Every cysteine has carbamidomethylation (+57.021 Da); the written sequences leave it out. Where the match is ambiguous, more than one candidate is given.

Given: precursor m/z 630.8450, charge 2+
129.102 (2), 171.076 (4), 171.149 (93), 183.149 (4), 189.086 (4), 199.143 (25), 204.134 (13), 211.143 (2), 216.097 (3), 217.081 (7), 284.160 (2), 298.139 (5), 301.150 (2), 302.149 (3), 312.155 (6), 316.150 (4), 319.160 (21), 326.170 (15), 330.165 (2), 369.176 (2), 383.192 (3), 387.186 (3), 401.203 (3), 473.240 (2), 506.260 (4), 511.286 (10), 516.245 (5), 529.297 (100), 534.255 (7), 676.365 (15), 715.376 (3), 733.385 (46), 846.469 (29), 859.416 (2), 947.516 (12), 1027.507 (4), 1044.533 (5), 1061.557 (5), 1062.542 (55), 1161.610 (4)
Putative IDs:
- VVN[Deamidated]TLGFPIDGK	almost certain
Molecular formula: C58H93N13O18
Precursor mass error: -0.6 ppm
Bond coverage: 9 of 11
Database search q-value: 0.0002
Protein match: ATP synthase subunit alpha (atpA, A5FL34)
Taxon: Flavobacterium johnsoniae
Measured neutral mass: 1259.675 Da
What each peak is:
129.102 2 y1-H2O+
171.076 4 unknown
171.149 93 a2+
183.149 4 internal PI-CO
189.086 4 internal N[Deamidated]T-CO
199.143 25 b2+
204.134 13 y2+
211.143 2 internal PI
216.097 3 unknown
217.081 7 internal N[Deamidated]T
284.160 2 unknown
298.139 5 internal VN[Deamidated]T-H2O
301.150 2 y3-H2O+
302.149 3 internal GFP
312.155 6 internal N[Deamidated]TL-H2O
316.150 4 internal VN[Deamidated]T
319.160 21 y3+
326.170 15 internal PID
330.165 2 internal N[Deamidated]TL
369.176 2 unknown
383.192 3 internal PIDG
387.186 3 internal N[Deamidated]TLG
401.203 3 unknown
473.240 2 internal FPID
506.260 4 unknown
511.286 10 y5-H2O+
516.245 5 unknown
529.297 100 y5+
534.255 7 unknown
676.365 15 y6+
715.376 3 unknown
733.385 46 y7+
846.469 29 y8+
859.416 2 unknown
947.516 12 y9+
1027.507 4 unknown
1044.533 5 y10-H2O+
1061.557 5 unknown
1062.542 55 y10+
1161.610 4 y11+

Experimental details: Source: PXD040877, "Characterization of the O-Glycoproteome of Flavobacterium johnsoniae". Origin (species): Flavobacterium johnsoniae UW101. Experimental condition: strain: UW101; extract: SDS-PAGE gel bands, trypsin digest. Enzyme: trypsin. Instrument | Orbitrap Fusion Lumos.